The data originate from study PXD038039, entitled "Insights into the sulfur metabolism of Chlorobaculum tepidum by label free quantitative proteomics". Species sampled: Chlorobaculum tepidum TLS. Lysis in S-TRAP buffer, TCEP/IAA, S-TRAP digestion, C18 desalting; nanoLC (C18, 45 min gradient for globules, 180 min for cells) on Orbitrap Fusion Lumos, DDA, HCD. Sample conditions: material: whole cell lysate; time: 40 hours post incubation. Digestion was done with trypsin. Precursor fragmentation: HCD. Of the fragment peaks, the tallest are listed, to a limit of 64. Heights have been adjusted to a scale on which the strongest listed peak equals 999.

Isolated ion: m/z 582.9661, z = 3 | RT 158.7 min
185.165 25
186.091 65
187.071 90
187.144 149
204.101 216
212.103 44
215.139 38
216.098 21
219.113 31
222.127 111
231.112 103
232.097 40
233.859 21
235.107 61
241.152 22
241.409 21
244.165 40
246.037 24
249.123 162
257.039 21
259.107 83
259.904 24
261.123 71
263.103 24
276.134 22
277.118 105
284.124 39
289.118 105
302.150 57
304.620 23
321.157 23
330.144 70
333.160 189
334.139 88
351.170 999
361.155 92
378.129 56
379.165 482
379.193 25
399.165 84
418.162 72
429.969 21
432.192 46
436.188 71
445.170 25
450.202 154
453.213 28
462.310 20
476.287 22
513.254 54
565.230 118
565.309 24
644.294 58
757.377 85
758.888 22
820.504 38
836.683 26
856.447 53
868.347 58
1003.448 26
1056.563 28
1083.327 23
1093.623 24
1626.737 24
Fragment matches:
a2: 187.144
b2: 215.139
y7 2+: 379.193
y5: 513.254
y6: 644.294
y7: 757.377
y8: 856.447
y10: 1056.563
Call: TLDFDVSLVIMGSHGR [0.90]
Modified residues: none
Theoretical neutral mass: 1745.8771 Da
Precursor mass error: -0.3 ppm
Share of listed intensity explained: 10%
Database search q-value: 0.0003
Protein match: Universal stress protein family (CT0797, Q8KE92)
Organism: Chlorobaculum tepidum
Residues whose order the peaks leave open: T1-L2, D3-V6, S7-L8, G12-R16